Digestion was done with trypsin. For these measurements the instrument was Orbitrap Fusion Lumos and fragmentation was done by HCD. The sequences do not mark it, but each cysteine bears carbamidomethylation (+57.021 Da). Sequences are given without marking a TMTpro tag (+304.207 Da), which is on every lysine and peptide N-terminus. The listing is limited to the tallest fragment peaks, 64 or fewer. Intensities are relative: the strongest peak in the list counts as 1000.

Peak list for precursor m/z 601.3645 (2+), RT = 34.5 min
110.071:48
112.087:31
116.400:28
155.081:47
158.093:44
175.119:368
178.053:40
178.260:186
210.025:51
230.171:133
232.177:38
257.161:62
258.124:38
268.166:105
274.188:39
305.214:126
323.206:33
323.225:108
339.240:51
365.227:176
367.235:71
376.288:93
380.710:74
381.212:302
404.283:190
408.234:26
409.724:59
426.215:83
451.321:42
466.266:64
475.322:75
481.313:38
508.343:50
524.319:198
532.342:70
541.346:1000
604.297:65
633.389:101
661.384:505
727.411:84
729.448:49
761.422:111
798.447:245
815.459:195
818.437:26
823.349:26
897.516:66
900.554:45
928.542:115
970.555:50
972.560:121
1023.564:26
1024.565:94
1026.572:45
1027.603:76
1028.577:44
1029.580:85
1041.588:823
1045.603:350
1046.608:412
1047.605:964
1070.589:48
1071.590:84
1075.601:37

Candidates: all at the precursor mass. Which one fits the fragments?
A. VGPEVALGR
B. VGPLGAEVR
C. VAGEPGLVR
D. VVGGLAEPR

Option: C; peptide: VAGEPGLVR.

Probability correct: 0.99
Fragment annotation:
112.087	imm(R-NH3)
158.093	y1-NH3
175.119	y1
257.161	y2-NH3
268.166	int PGL
274.188	y2
305.214	tag ion
367.235	int PGLV
376.288	a1
404.283	b1
475.322	b2
524.319	y5-NH3
532.342	b3
541.346	y5
633.389	a4
661.384	b4
727.411	y7
798.447	y8
815.459	b6
900.554	a7
928.542	b7
1027.603	b8